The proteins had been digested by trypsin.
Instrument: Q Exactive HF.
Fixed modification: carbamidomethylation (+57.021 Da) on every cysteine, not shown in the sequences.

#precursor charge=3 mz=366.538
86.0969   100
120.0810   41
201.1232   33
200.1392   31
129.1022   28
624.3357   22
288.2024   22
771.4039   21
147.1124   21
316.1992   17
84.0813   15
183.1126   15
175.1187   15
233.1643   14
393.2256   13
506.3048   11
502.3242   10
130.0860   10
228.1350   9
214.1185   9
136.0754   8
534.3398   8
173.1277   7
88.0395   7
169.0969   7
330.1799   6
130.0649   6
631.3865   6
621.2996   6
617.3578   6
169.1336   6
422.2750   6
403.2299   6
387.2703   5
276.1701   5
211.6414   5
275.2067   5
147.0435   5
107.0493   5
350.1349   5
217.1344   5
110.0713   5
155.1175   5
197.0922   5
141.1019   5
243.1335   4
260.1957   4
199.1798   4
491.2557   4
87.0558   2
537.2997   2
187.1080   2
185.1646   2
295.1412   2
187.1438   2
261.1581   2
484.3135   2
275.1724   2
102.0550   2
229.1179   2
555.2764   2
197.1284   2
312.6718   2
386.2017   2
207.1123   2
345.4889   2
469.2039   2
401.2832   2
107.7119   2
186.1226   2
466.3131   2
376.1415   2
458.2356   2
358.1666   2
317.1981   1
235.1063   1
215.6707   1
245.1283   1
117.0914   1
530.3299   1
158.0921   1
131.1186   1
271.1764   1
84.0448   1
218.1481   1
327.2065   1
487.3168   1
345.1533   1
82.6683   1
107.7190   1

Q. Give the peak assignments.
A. K-NH3 immonium at 84.08; L/I immonium at 86.10; N immonium at 87.06; D immonium at 88.04; F immonium at 120.08; y1-H2O at 129.10; y1-NH3 at 130.09; y1 at 147.11; a2 at 186.12; b2-NH3 at 197.09; y3²⁺ at 211.64; b2 at 214.12; y2 at 275.21; y5²⁺ at 312.67; b3 at 327.21; int(FSD) at 350.13; y6²⁺ at 386.20; y3 at 422.28; y8-NH3²⁺ at 491.26; y4 at 537.30; y5 at 624.34; y6 at 771.40

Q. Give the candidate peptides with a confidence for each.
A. VNLFSDFKK
Conf.: near certain, 99%

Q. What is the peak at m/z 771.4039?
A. The peak at m/z 771.4039 is y6: the last 6 residues (FSDFKK), charge 1+.